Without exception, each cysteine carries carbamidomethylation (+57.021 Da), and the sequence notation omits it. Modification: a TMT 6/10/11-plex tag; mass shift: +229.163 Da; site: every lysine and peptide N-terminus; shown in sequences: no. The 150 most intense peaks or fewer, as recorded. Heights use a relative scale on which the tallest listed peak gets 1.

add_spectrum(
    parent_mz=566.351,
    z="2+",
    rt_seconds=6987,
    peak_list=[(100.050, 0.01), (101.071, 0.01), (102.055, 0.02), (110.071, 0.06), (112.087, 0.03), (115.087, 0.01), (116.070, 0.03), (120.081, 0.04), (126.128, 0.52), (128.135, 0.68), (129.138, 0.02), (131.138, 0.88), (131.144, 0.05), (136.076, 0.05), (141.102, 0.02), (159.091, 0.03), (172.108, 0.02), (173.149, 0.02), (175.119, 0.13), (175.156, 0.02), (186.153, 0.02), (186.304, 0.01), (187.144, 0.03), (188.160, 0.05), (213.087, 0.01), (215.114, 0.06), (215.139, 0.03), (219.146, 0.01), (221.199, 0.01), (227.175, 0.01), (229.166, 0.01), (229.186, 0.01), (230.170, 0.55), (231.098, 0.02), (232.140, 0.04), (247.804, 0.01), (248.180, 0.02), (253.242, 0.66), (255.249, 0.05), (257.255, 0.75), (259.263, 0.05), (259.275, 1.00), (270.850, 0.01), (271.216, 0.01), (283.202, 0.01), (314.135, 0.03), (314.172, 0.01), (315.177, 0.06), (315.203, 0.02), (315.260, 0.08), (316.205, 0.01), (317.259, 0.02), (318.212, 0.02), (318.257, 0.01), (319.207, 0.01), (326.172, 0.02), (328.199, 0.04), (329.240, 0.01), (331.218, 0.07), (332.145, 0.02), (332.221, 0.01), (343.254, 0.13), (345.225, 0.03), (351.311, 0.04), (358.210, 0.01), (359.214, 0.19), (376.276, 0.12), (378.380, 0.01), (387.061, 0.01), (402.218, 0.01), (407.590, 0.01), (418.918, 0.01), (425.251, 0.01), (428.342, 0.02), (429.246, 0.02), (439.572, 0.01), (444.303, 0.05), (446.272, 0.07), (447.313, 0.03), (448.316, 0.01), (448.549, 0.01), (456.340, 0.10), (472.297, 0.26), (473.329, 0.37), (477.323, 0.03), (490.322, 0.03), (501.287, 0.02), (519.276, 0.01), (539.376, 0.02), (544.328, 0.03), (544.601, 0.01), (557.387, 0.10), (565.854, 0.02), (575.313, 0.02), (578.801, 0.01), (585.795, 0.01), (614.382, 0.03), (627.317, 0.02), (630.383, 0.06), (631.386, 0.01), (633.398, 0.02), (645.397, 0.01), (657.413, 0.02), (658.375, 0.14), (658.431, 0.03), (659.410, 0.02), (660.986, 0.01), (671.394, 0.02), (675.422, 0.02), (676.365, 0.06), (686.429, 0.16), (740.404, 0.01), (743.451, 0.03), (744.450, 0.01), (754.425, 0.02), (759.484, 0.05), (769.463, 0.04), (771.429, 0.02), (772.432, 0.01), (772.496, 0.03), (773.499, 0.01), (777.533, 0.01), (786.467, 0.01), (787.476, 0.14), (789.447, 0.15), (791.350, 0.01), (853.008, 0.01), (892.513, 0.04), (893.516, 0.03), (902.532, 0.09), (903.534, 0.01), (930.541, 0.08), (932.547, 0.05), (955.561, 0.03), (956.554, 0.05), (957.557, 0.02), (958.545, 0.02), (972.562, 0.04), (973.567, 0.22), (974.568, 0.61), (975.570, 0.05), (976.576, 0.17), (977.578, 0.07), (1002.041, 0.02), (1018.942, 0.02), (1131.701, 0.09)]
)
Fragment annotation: imm. E at 102.055, imm. R-NH3 at 112.087, reporter ion at 126.128, reporter ion at 128.135, reporter ion at 129.138, reporter ion at 131.138, reporter ion at 131.144, y1 at 175.119, y2-NH3 at 215.114, cleaved tag at 230.170, y2 at 232.140, a1 at 315.260, y3-NH3 at 328.199, b1 at 343.254, y3 at 345.225, a2 at 428.342, y4-NH3 at 429.246, y4 at 446.272, b2 at 456.340, b3-H2O at 539.376, b3 at 557.387, y5 at 575.313, a4 at 658.431, y6 at 676.365, b4 at 686.429, a5 at 759.484, b5-H2O at 769.463, y7-H2O at 771.429, y7-H2O 13C at 772.432, b5 at 787.476, y7 at 789.447, precursor at 1131.701
Peptide call: LLTETLGR (99%)
Calculated monoisotopic mass: 1130.6862 Da
Matched intensity: 39%
Protein match: Cleavage and polyadenylation specificity factor subunit 5 (MGAL_10B010770, A0A8B6C639)
Position in protein: 126-133
Protein's organism: Mytilus galloprovincialis
Stretches of unproven order: none

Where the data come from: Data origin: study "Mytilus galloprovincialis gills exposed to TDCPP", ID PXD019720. Sample species: Mytilus galloprovincialis. Conditions of this sample: run type: fraction series; material: gills; mixed conditions: control, solvent control (acetone) and TDCPP 10 µg/L at 7 and 28 days; extract: high pH reversed-phase peptide fraction; fraction: fraction 6. Digestion enzyme: trypsin. Acquired on LTQ Orbitrap Elite.